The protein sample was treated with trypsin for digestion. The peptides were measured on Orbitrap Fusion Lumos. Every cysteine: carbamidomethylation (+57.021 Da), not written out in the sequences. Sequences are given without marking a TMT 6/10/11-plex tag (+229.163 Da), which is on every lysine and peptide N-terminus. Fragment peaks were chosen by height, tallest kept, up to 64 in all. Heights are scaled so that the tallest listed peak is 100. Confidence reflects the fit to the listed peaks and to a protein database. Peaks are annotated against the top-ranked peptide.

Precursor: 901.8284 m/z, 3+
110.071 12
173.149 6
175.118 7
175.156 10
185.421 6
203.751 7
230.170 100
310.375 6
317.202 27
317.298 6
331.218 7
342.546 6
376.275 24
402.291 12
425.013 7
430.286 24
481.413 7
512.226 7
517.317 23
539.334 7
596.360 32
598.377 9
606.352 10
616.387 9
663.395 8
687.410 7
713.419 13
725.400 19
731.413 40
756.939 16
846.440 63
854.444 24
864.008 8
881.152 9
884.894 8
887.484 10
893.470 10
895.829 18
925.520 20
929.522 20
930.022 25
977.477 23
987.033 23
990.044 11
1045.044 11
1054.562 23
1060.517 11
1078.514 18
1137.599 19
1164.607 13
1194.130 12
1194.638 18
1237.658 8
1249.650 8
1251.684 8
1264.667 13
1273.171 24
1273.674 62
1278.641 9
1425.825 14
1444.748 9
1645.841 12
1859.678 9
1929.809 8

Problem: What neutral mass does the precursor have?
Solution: That works out to 2702.463 Da: (m/z − 1.00728) × 3.

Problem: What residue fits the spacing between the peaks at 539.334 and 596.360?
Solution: The residue mass of glycine (G) is 57.021, which matches the gap of 57.026.

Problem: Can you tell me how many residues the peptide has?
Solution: It contains 18 residues.

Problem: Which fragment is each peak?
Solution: 376.275 y1 +K; 539.334 y2 +Y; 596.360 y3 +G; 725.400 y4 +E; 854.444 y5 +E; 606.352 y6++ +K; 1425.825 y8 +TL; 713.419 y8++; 756.939 y9++ +S; 864.008 y11++ +TL; 929.522 y12++ +M; 987.033 y13++ +D; 1137.599 y16++ +SVD; 1194.130 y17++ +L; 317.202 b1 +S; 430.286 b2 +L; 517.317 b3 +S; 616.387 b4 +V; 731.413 b5 +D; 846.440 b6 +D; 977.477 b7 +M; 1278.641 b10 +TLS; 925.520 b13++ +TLK; 990.044 b14++ +E; 1054.562 b15++ +E; 1164.607 b17++ +GY; 598.377 b4-H2O; 1060.517 b8-H2O; 402.291 a2; 895.829 parent-H2O+++; 230.170 whole tag; 930.022 y12++ iso1; 1194.638 y17++ iso1

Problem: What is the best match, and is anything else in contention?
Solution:
1. SLSVDDMTLSTLKEEGYK: 0.99

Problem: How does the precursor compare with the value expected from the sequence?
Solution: Computed m/z 901.8292, giving -0.9 ppm error.

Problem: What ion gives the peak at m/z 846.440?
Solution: The signal at m/z 846.440 is annotated b6: the first 6 residues (SLSVDD), charge 1+.